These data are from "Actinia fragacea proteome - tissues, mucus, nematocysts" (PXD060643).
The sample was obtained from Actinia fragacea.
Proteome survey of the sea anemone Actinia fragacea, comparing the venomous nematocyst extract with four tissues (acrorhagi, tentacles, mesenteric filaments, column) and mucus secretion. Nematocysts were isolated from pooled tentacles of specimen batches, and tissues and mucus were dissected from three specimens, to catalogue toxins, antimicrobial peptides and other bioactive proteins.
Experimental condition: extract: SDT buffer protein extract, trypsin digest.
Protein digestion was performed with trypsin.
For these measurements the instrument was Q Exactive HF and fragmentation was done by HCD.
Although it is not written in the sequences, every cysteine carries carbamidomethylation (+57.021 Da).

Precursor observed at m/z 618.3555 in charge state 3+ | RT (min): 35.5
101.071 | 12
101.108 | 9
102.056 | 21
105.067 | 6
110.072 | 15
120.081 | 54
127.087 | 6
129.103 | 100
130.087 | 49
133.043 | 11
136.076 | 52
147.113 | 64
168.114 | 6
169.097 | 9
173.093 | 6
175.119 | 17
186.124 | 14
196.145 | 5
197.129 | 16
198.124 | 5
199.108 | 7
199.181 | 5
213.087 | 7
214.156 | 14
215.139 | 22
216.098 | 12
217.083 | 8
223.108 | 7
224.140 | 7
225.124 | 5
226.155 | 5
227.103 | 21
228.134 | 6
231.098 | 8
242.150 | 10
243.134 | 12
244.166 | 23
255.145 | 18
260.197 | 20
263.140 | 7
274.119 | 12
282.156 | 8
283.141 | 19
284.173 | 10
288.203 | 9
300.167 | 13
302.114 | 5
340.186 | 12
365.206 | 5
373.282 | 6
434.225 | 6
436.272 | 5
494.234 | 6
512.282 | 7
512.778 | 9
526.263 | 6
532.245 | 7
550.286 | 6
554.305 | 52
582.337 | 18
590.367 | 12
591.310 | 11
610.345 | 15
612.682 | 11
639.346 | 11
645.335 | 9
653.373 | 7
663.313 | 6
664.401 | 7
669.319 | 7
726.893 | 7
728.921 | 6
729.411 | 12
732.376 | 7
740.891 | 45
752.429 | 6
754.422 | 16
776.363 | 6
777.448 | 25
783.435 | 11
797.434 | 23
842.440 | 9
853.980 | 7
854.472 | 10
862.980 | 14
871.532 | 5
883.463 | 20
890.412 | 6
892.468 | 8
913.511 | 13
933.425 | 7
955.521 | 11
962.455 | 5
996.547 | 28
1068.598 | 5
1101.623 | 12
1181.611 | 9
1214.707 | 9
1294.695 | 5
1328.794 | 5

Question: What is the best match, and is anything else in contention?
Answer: KGNPELLTENRVEILK
Match confidence: 99%

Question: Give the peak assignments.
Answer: 101.108 -> a1; 102.056 -> immonium E; 129.103 -> y1-H2O; 130.087 -> y1-NH3; 147.113 -> y1; 168.114 -> b2-H2O; 169.097 -> b2-NH3; 186.124 -> b2; 260.197 -> y2; 282.156 -> b3-H2O; 283.141 -> b3-NH3; 300.167 -> b3; 340.186 -> int(PEL); 373.282 -> y3; 436.272 -> y7 2+; 526.263 -> b5; 612.682 -> prec-NH3 3+; 639.346 -> b6; 664.401 -> y11 2+; 728.921 -> y12 2+; 732.376 -> b13-NH3 2+; 740.891 -> b13 2+; 752.429 -> b7; 777.448 -> y13 2+; 797.434 -> b14 2+; 853.980 -> b15 2+; 854.472 -> y15-NH3 2+; 862.980 -> y15 2+; 871.532 -> y7; 1101.623 -> y9; 1214.707 -> y10

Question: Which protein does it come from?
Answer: Protein-L-isoaspartate O-methyltransferase (LOC116293416, A0A6P8HNT2, Actinia tenebrosa), residues 142 to 157.

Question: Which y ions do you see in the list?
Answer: y1, y2, y3, y7, y9, y10, y11, y12, y13 and y15.

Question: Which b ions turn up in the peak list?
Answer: b2, b3, b5, b6, b7, b13, b14 and b15.